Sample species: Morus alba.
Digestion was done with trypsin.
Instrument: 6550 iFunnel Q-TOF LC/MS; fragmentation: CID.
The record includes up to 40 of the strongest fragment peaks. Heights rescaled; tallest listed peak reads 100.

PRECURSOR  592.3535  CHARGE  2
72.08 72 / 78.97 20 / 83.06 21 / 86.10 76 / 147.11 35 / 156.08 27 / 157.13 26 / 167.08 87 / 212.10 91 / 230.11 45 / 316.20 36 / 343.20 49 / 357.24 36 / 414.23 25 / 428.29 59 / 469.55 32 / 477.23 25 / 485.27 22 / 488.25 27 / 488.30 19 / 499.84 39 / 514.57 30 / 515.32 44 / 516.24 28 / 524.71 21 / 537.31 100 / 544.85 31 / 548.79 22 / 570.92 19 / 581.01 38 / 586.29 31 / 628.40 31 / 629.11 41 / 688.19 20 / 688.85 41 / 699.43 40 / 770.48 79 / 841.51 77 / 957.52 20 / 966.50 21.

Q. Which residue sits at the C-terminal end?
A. Lysine, K.

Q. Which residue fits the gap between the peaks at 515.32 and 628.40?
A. gap=113.08; residue=leucine or isoleucine (L/I); residue mass=113.08

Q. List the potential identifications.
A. ASAIAAALSAPLK
Reliability: very strong

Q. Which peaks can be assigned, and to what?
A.
m/z 86.10: L/I immonium
m/z 147.11: y(1)
m/z 212.10: b(3)-H2O
m/z 230.11: b(3)
m/z 343.20: b(4)
m/z 357.24: y(3)
m/z 414.23: b(5)
m/z 428.29: y(4)
m/z 485.27: b(6)
m/z 515.32: y(5)
m/z 628.40: y(6)
m/z 699.43: y(7)
m/z 770.48: y(8)
m/z 841.51: y(9)

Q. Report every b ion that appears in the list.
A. b3, b4, b5 and b6.